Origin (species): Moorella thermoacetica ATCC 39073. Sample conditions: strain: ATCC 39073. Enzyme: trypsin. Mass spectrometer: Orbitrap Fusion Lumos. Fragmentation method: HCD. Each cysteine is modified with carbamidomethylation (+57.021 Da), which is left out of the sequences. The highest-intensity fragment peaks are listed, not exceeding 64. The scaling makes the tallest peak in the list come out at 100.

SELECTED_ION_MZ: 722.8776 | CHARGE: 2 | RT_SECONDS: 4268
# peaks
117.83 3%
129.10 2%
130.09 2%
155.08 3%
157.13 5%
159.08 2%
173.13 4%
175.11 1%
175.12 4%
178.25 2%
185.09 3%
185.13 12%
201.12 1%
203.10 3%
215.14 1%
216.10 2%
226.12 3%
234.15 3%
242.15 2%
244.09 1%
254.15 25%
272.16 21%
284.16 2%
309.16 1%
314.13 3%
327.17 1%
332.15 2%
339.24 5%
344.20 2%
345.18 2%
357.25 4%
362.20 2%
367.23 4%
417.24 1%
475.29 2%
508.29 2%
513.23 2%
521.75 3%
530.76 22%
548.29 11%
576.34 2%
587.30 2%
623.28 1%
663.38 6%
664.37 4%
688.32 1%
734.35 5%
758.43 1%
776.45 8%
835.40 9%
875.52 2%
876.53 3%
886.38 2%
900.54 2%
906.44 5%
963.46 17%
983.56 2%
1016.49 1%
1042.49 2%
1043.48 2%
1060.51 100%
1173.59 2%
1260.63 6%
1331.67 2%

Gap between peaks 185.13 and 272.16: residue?
The difference is 87.03, which corresponds to serine (S), residue mass 87.03.

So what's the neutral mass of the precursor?
1443.741 Da. Working: subtract the proton mass 1.00728 from the m/z, then multiply by 2.

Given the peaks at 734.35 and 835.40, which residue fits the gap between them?
The gap equals 101.05 and corresponds to threonine (T), which has a residue mass of 101.05.

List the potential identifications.
IASLPGATADMLER
Probability correct: 99%

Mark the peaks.
y_1 at 175.12; y_3 at 417.24; y_4 at 548.29; y_6 at 734.35; y_7 at 835.40; y_8 at 906.44; y_9 at 963.46; y_10 at 1060.51; y_10^2+ at 530.76; y_11 at 1173.59; y_11^2+ at 587.30; y_12 at 1260.63; y_13 at 1331.67; b_2 at 185.13; b_3 at 272.16; y_10-H2O at 1042.49; y_10-NH3 at 1043.48; y_10-H2O^2+ at 521.75; b_3-H2O at 254.15; b_4-H2O at 367.23; a_2 at 157.13; int(PG) at 155.08; int(AS) at 159.08; int(SL-CO) at 173.13; int(SL) at 201.12; int(PGA) at 226.12; int(PGAT) at 327.17; int(PGATAD) at 513.23
Likely co-fragmented peptide: TTELNEEQTNQVISTLQSK [z=3] - b_2 at 203.10; y_2 at 234.15; b_3 at 332.15; y_3 at 362.20; y_4 at 475.29; y_5 at 576.34; b_6 at 688.32; y_7 at 776.45; y_8 at 875.52